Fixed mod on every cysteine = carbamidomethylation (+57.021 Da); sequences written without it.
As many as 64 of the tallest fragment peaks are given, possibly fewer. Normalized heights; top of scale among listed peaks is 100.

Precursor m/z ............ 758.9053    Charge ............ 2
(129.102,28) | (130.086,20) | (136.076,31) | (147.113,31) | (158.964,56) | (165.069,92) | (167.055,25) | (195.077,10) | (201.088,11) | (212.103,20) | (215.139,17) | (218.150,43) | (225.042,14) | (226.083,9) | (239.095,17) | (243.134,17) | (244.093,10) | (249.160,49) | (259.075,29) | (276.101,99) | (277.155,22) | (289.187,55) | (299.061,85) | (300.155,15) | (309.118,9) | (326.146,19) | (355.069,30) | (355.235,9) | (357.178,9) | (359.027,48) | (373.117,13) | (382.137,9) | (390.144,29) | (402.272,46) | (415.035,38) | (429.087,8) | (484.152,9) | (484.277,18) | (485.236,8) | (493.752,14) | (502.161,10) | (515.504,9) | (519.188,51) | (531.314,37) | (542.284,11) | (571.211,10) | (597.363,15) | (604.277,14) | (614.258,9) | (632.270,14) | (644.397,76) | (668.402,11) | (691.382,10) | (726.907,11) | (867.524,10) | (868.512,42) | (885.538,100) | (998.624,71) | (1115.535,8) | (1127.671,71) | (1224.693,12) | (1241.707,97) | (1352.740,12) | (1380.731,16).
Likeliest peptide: M(+15.99)QNEIQILELAAK (almost certain, 99%)
PTMs: oxidation on M1
Theoretical neutral mass: 1515.7967 Da
Precursor error: -0.4 ppm
Bond coverage: 10 of 12
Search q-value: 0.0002
Species: Nitrososphaera viennensis
Measured neutral mass: 1515.796 Da
Residues the ladder does not order: M1-Q2, Q6-I7
Peak identities:
y1: 147.113
y2: 218.150
y3: 289.187
y4: 402.272
y5: 531.314
y6: 644.397
y8: 885.538
y9: 998.624
y10: 1127.671
y11: 1241.707
b2: 276.101
b3: 390.144
b4: 519.188
b5: 632.270
b9: 1115.535
y1-H2O: 129.102
y1-NH3: 130.086
y8-H2O: 867.524
y8-NH3: 868.512
y11-NH3: 1224.693
y12-NH3: 1352.740
b2-CH4SO: 212.103
b2-NH3: 259.075
b3-CH4SO: 326.146
b3-NH3: 373.117
b4-NH3: 502.161
b5-H2O: 614.258
a5: 604.277
precursor-CH4SO^2: 726.907
int EI-CO: 215.139
int NE-H2O: 226.083
int EI: 243.134
int NE: 244.093
int IQI: 355.235
int NEI: 357.178
int EIQI: 484.277
int QNEI: 485.236

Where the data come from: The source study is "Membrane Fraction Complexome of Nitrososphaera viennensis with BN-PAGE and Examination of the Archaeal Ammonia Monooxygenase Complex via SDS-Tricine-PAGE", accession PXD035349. The biological source of the sample is Nitrososphaera viennensis EN76. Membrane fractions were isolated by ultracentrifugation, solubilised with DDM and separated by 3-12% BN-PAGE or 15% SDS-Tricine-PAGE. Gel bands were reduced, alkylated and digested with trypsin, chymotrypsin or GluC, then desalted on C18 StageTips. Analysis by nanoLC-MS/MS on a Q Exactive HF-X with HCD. Sample conditions: strain: EN76; material: membrane fraction; medium: freshwater medium with ammonium chloride and pyruvate; setting: continuous bioreactor culture; extract: n-dodecyl-beta-D-maltoside solubilised membrane proteins, gel bands. Cleaved with trypsin. Where isotope peaks gave a fragment's charge, it was converted to its singly charged m/z.